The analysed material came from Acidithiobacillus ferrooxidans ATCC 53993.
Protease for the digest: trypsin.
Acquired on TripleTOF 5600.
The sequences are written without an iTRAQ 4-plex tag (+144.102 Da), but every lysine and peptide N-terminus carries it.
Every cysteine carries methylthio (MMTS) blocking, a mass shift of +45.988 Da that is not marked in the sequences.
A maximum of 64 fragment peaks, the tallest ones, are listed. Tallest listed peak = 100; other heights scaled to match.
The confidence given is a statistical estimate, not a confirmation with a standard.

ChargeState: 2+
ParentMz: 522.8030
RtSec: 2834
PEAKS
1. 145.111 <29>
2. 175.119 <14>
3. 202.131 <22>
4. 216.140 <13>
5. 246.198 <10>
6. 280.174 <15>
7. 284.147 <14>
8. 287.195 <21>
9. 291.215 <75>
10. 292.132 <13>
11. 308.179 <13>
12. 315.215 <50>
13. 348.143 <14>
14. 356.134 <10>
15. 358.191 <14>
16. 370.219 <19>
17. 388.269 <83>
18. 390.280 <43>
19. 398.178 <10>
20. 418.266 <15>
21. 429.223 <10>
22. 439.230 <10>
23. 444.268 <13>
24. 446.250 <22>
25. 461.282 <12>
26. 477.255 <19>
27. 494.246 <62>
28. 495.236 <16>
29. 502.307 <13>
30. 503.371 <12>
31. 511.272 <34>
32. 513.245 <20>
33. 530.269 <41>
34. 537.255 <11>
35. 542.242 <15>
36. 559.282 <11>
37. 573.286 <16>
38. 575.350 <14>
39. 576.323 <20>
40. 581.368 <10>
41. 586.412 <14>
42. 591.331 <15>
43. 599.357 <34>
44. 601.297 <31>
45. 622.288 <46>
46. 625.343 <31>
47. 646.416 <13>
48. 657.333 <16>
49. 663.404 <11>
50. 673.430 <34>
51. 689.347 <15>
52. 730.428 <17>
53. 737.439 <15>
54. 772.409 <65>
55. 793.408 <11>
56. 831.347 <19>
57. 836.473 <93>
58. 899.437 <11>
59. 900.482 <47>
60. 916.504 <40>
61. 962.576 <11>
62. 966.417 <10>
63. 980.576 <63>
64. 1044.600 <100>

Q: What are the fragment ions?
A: {"y1": 291.215, "y2": 388.269, "y3": 502.307, "y4": 599.357, "b1": 202.131, "b2": 315.215, "b3": 446.250, "a3": 418.266}

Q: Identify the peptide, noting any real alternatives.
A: GLMPNPK, probability 99%

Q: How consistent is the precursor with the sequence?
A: A theoretical m/z of 522.8093 puts the error at -12.1 ppm.

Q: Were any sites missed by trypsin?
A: No missed cleavages.

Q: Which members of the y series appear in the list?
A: y1, y2, y3 and y4.

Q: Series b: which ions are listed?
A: b1, b2 and b3.